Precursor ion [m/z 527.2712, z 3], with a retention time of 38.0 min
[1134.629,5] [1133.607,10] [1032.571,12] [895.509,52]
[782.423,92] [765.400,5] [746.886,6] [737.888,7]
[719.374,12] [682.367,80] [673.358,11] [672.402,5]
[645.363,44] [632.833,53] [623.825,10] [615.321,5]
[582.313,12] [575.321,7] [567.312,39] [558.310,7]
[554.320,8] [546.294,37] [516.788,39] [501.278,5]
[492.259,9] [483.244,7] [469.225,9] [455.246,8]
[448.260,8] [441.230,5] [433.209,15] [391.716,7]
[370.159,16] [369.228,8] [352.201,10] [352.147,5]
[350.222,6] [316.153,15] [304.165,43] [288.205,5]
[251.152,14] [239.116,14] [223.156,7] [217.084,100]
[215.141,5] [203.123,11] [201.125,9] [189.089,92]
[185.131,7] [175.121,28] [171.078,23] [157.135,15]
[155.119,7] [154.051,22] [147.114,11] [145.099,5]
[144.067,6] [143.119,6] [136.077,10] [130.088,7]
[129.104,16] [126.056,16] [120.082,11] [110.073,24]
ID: SQ[Deamidated]VMTHLHVIEER
P(correct): 99%
Cleavages seen: 12 of 12
Organism: Homo sapiens
Precursor neutral mass: 1578.792 Da
Fragment annotation: 217.084 b2, 782.423 y6, 189.089 a2, 682.367 y11²⁺, 632.833 y10²⁺, 895.509 y7, 645.363 y5, 304.165 y2, 567.312 y9²⁺, 516.788 y8²⁺, 546.294 y4, 175.121 y1, 110.073 immonium H, 370.159 int(MTH), 316.153 b3, 433.209 y3, 239.116 int(TH), 251.152 int(HL), 1032.571 y8, 673.358 y11-H2O²⁺, 352.201 int(THL), 623.825 y10-H2O²⁺, 1133.607 y9, 469.225 int(VMTH), 448.260 y7²⁺, 455.246 y11³⁺, 483.244 int(MTHL), 737.888 y12-H2O²⁺, 391.716 y6²⁺, 558.310 y9-H2O²⁺, 223.156 int(HL-CO), 746.886 y12²⁺, 350.222 int(LHV), 765.400 y6-NH3, 352.147 int(MTH-H2O)

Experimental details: The sample originates from Homo sapiens. Protease used: trypsin. Fragmentation was done with HCD.